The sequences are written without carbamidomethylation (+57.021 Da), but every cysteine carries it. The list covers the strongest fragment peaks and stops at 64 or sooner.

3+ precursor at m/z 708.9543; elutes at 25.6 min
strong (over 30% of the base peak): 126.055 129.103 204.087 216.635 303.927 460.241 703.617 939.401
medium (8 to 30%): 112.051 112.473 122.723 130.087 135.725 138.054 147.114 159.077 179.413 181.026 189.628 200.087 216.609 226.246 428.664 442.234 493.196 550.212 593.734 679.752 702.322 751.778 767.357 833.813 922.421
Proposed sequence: MDNHRDSENSGDSGYPSEK
Assignment confidence: very likely, 90%
Molecular formula: C83H125N27O37S
Calculated monoisotopic mass: 2123.8450 Da
Precursor mass error: -1.9 ppm
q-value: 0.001
From protein: Eukaryotic elongation factor 2 kinase (Eef2k, O08796)
Position in protein: 428-446
Species: Mus musculus
Neutral mass: 2123.841 Da
Order not fixed by the main ion series: M1-S7, G11-D12, S13-G14, P16-E18
Peaks accounted for: {"147.114": "y1", "460.241": "y4", "767.357": "y7", "939.401": "y9", "428.664": "b7(2+)", "493.196": "b8(2+)", "550.212": "b9(2+)", "593.734": "b10(2+)", "679.752": "b12(2+)", "751.778": "b14(2+)", "129.103": "y1-18", "130.087": "y1-17", "442.234": "y4-18"}

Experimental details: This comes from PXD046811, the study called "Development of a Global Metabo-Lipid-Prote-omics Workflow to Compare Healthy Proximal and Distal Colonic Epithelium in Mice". The sample is from Mus musculus. The sample: genotype: wild type; health: healthy. The digest was prepared with trypsin. Tandem mass spectra were obtained on Q Exactive HF-X by means of HCD fragmentation.